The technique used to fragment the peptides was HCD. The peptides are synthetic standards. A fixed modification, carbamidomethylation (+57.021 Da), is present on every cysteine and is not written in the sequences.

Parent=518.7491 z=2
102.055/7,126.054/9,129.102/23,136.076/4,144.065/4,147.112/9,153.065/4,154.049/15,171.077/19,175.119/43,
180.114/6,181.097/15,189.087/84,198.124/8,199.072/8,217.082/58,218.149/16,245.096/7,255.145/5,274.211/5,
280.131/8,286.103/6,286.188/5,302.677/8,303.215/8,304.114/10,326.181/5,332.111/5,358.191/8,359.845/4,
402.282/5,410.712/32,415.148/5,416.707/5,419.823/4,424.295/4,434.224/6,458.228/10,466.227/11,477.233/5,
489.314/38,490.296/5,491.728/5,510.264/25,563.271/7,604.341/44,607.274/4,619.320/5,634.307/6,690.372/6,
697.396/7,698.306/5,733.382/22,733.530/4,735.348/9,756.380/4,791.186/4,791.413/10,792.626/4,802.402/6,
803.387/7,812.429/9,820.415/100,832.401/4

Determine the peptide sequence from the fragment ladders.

Precursor m/z = 518.7491, charge = 2+, neutral mass = 1035.484 Da.

Reading the y ions from the C-terminus, with water plus a proton (19.018) as the start:
y1 175.119: +156.101 = R
y2 303.215: +128.096 = K
y3 402.282: +99.067 = V
y4 489.314: +87.032 = S
y5 604.341: +115.027 = D
y6 733.382: +129.041 = E
y7 820.415: +87.033 = S
From the final y ion to the full peptide (MH+): 216.08 = a gap that could be D + T, or E + S

b-ion ladder, read starting at the N-terminus, from a single proton (1.007):
b2 217.082: +216.075 = a gap that could be D + T, or E + S
b3 304.114: +87.032 = S

Result: <216.075>SEDSVKR, incomplete where a mass is shown.

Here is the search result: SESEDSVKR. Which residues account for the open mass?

SE weighs 216.075, for the gap of 216.075.
Calculated mass 1035.483 Da; observed 1035.484 Da.

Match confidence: 99%
Matched peaks:
| m/z | ion |
|---|---|
| 102.055 | immonium E |
| 175.119 | y1 |
| 189.087 | a2 |
| 199.072 | b2-H2O |
| 217.082 | b2 |
| 286.103 | b3-H2O |
| 286.188 | y2-NH3 |
| 302.677 | y5^2 |
| 303.215 | y2 |
| 304.114 | b3 |
| 332.111 | int. SED |
| 358.191 | y6-H2O^2 |
| 402.282 | y3 |
| 410.712 | y7^2 |
| 415.148 | b4-H2O |
| 466.227 | y8-H2O^2 |
| 489.314 | y4 |
| 604.341 | y5 |
| 733.382 | y6 |
| 802.402 | y7-H2O |
| 803.387 | y7-NH3 |
| 820.415 | y7 |